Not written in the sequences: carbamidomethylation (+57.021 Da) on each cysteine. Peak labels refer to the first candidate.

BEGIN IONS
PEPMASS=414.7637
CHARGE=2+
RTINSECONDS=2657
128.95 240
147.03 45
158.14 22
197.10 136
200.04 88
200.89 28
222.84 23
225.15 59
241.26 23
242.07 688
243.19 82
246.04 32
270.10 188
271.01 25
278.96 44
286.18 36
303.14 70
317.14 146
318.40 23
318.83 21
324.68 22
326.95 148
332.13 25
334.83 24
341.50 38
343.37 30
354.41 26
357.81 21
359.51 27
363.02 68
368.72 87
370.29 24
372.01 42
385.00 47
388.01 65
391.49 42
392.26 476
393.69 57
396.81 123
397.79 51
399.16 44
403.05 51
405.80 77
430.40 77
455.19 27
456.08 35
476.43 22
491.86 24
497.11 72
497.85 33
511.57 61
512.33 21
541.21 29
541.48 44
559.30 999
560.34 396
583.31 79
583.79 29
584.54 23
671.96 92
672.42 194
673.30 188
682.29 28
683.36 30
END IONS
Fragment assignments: 147.03 is y1 +K, 317.14 is y3 +AV, 559.30 is y5 +Q[Deamidated]L, 672.42 is y6 +L, 270.10 is b3 +GVL, 399.16 is b4 +Q[Deamidated], 583.31 is b6 +LA, 682.29 is b7 +V, 242.07 is a3, 128.95 is a2 or y1-H2O, 560.34 is y5 13C
Sequence: GVLQ[Deamidated]LAVK, probability 99%
Modifications: deamidation on Q4 | Formula: C38H69N9O11 | Calculated mass: 827.5117 Da | Precursor error: +1.4 ppm | Bond coverage: 6 of 7 | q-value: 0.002 | From protein: PTS system galactitol-specific EIIC component (gatC, P69832) | Location: 245-252 | Neutral mass: 827.513 Da

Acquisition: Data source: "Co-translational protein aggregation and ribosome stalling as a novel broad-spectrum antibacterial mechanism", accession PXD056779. This sample is of Escherichia coli origin. Experimental condition: material: cells. Digested with trypsin. These spectra were measured on LTQ Orbitrap Elite. Low-resolution MS/MS; allow 0.5 m/z on fragment masses.